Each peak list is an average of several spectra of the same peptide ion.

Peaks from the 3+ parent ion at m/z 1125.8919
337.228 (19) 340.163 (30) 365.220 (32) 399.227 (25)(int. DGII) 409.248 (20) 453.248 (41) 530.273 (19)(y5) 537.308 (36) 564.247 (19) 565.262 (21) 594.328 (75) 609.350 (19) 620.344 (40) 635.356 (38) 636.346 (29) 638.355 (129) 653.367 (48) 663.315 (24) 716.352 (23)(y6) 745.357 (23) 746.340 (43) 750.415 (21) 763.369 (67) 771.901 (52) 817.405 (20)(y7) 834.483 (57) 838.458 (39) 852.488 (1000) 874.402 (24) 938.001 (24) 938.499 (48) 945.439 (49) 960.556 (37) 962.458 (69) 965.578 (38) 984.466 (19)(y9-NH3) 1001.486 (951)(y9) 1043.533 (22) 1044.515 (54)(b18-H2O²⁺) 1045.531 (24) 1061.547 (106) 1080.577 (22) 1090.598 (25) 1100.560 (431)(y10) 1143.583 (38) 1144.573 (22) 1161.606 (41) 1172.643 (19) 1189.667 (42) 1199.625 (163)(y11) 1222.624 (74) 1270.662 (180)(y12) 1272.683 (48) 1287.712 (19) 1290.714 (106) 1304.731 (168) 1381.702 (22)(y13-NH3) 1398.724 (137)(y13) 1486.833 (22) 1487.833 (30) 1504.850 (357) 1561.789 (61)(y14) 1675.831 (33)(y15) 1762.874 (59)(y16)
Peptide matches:
- GM[Oxidation]LSHWM[Oxidation]VIKDGIISNYQAVVPSTWNSGPR (70%)
- GMLSHW[Oxidation]M[Oxidation]VIKDGIISNYQAVVPSTWNSGPR (15%)
- something unlisted (15%)
These differ only in where the modification sits.
Protein: Hydrogenase-2 large chain (hybC, P0ACE0)

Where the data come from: Organism(s): Escherichia coli. Frag. method: HCD.